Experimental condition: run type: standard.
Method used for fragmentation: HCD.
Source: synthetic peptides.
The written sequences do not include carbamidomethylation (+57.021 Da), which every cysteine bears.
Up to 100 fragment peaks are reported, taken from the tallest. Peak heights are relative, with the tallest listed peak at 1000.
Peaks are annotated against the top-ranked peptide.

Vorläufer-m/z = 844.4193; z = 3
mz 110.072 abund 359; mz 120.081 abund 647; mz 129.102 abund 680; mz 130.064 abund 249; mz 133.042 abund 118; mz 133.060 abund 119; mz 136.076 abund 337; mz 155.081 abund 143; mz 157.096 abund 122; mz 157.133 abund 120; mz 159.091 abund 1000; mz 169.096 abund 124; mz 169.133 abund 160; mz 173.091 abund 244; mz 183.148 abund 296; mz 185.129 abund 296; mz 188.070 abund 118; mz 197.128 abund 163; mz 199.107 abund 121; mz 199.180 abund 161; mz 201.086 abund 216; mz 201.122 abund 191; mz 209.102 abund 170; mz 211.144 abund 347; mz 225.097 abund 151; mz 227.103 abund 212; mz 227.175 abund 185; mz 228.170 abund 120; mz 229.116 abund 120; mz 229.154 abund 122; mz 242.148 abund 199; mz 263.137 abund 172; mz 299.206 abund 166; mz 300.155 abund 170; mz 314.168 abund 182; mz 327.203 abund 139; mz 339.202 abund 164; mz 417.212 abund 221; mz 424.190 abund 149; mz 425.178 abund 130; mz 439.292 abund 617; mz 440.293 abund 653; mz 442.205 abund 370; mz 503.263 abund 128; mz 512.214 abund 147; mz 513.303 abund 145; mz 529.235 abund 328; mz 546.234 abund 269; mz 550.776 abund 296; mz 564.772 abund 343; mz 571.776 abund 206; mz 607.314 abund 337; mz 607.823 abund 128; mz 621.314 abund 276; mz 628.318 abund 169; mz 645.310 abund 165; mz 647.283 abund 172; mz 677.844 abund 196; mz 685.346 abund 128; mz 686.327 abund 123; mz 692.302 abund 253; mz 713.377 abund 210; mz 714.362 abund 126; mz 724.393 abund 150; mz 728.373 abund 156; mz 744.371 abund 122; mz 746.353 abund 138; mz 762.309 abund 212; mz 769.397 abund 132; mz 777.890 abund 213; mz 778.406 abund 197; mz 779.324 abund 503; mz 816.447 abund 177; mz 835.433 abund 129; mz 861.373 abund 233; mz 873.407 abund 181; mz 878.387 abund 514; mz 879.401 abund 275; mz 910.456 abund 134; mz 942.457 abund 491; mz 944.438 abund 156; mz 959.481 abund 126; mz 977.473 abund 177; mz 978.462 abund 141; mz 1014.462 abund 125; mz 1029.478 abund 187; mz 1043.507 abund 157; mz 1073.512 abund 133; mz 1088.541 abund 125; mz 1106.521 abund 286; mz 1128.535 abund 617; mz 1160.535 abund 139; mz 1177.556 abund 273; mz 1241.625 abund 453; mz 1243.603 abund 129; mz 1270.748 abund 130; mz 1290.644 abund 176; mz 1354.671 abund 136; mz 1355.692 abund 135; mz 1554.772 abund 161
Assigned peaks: 133.060: y_1 +N | 442.205: y_4 +HAT | 529.235: y_5 +S | 692.302: y_6 +Y | 779.324: y_7 +S | 878.387: y_8 +V | 977.473: y_9 +V | 1106.521: y_10 +E | 1177.556: y_11 +A | 1290.644: y_12 +L | 228.170: b_2 +VK | 299.206: b_3 +A | 513.303: b_5 +VD | 685.346: b_7 +GD | 942.457: b_9 +EQ | 1128.535: b_10 +W | 564.772: b_10 2+ | 1241.625: b_11 +I | 621.314: b_11 2+ | 677.844: b_12 2+ +L | 713.377: b_13 2+ +A | 1554.772: b_14 +E | 777.890: b_14 2+ | 424.190: y_4-H2O | 425.178: y_4-NH3 | 512.214: y_5-NH3 | 762.309: y_7-NH3 | 861.373: y_8-NH3 | 1160.535: y_11-NH3 | 211.144: b_2-NH3 | 155.081: int AT-H2O | 157.133: int LA-CO | 173.091: int AT | 185.129: int LA | 199.180: int IL-CO | 201.086: int AE | 209.102: int HA | 225.097: int SH | 227.175: int IL | 300.155: int AEV | 110.072: H immonium | 136.076: Y immonium | 159.091: W immonium
Best hit: VKAVDGDEQWILAEVVSYSHATN
How sure: firm, 99%
Mods: none
Order not fixed by the main ion series: V1-K2, V4-D5, G6-D7, E8-Q9, H20-T22